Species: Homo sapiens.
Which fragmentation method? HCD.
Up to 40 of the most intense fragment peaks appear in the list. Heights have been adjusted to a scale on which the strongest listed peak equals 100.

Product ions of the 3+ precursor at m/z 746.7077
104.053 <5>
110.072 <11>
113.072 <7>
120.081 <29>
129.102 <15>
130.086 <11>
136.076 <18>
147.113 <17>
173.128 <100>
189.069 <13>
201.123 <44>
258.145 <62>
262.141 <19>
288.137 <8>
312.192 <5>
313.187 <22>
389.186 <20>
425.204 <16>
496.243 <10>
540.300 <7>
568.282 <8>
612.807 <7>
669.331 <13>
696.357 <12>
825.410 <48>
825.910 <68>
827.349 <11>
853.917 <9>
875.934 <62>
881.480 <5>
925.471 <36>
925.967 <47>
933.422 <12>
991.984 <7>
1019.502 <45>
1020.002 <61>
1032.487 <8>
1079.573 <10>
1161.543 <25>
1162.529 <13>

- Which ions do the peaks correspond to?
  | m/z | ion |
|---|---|
| 147.11 | y1 +K |
| 262.14 | y2 +D |
| 425.20 | y3 +Y |
| 496.24 | y4 +A |
| 696.36 | y6 +SI |
| 825.41 | y15++ |
| 875.93 | y16++ +T |
| 925.47 | y17++ +V |
| 1019.50 | y19++ +GM |
| 201.12 | b2 +SL |
| 258.15 | b3 +G |
| 389.19 | b4 +M |
| 129.10 | y1-H2O |
| 130.09 | y1-NH3 |
| 173.13 | a2 |
| 189.07 | internal GM |
| 288.14 | internal GMV |
| 104.05 | imm. M |
| 136.08 | imm. Y |
| 825.91 | y15++ iso1 |
| 925.97 | y17++ iso1 |
| 1020.00 | y19++ iso1 |

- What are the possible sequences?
  SLGMVTPVNDLRGSDSIAYDK
Estimated probability: 99%

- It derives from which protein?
  Alpha-adducin (ADD1, P35611), residues 120 to 140.